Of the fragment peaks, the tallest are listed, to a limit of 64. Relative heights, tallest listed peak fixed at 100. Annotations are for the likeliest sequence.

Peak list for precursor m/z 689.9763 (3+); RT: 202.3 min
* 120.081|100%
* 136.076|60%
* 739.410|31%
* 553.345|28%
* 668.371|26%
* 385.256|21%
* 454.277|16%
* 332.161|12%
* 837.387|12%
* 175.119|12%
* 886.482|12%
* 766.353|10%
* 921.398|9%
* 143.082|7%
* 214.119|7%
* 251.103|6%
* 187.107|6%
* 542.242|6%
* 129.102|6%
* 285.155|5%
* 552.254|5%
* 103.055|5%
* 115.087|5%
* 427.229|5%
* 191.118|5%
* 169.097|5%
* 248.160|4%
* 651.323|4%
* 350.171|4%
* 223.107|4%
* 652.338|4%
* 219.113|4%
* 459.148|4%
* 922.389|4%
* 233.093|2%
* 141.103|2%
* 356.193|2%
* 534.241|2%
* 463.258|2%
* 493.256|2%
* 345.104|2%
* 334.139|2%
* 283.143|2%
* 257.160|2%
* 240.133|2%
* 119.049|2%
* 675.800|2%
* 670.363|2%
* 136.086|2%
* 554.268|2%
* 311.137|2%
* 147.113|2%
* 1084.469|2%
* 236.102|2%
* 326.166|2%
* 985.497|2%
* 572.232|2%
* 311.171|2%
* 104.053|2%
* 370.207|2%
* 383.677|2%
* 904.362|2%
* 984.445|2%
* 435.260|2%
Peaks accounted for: y1 +R (175.119); y3 +PL (385.256); y4 +S[+79.9663] (552.254); y5 +V (651.323); y5++ (326.166); y6 +D (766.353); y6++ (383.677); y7 +A (837.387); y8 +F (984.445); b2 +YS (251.103); b3 +V (350.171); b4 +L (463.258); b8 (921.398); b9 +Y (1084.469); y4-H3PO4 (454.277); y4-H2O (534.241); y5-H3PO4 (553.345); y6-H3PO4 (668.371); y7-H3PO4 (739.410); y7-H3PO4++ (370.207); y8-H3PO4 (886.482); b2-H2O (233.093); b3-H2O (332.161); b8-NH3 (904.362); a2 (223.107); a4 (435.260); internal SV-H2O (169.097); internal SV (187.107); internal FA-CO (191.118); internal FA (219.113); internal YF-CO (283.143); internal YF (311.137); internal FAD (334.139); internal NDD (345.104); internal NNDD (459.148); imm F (120.081); imm Y (136.076)
Call: YSVLNNDDYFADVS[+79.9663]PLR, confident
Modified residues: phosphorylation on S14 | Chemical formula: C89H131N22O33P | Error: +4.1 ppm | Matched intensity: 83% | Bond coverage: 11 of 16 | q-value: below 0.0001 | Organism: Homo sapiens | Stretches of unproven order: Y1-S2, N5-D8, P15-L16

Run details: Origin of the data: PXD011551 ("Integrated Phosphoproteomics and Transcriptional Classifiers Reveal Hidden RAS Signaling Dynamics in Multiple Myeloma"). Sample origin: Homo sapiens. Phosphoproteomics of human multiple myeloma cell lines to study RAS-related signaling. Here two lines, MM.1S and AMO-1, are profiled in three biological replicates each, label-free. Sample conditions: health: multiple myeloma; strain: MM.1S; extract: phosphopeptide enrichment (Fe3+-IMAC). The proteins underwent trypsin digestion. Mass spectrometer Q Exactive Plus, fragmentation HCD.